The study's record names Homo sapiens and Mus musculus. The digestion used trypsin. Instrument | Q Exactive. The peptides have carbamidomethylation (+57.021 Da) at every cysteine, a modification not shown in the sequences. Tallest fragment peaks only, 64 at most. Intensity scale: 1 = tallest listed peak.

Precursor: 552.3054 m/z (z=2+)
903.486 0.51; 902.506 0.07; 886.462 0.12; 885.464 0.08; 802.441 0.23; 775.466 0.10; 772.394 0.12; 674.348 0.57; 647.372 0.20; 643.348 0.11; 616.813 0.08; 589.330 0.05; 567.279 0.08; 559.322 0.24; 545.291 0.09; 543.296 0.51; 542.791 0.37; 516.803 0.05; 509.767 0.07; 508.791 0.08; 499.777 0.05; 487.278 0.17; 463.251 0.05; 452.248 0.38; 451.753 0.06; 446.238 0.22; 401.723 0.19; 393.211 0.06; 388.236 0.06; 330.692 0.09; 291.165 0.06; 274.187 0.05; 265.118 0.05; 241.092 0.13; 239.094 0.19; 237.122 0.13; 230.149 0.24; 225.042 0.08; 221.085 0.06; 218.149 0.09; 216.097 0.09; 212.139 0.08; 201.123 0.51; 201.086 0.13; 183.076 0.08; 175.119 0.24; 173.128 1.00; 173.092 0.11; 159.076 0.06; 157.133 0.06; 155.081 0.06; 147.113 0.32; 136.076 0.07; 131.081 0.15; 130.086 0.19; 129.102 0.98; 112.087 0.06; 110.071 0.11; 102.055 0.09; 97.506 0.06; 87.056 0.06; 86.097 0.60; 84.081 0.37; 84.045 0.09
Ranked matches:
1) SLTKDLGGNAK	99%
Molecular formula: C46H82N14O17
Share of listed intensity explained: 66%
Observed mass: 1102.596 Da
Stretches of unproven order: G7-N9
Explained peaks: 147.113: y1 | 218.149: y2 | 446.238: y5 | 559.322: y6 | 674.348: y7 | 802.441: y8 | 401.723: y8^2+ | 903.486: y9 | 452.248: y9^2+ | 508.791: y10^2+ | 201.123: b2 | 545.291: b5 | 886.462: b9 | 129.102: y1-18 | 130.086: y1-17 | 393.211: y8-17^2+ | 499.777: y10-18^2+ | 173.128: a2 | 543.296: p-18^2+ | 212.139: TK-18 internal | 230.149: TK internal | 84.081: imm. K-17 | 86.097: imm. L/I | 87.056: imm. N
Apparently also in the isolation window: AGSLKAITAGSK/2 at m/z 552.33, with 216.097: b3 | 291.165: y3 | 463.251: y5 | 647.372: y7 | 775.466: y8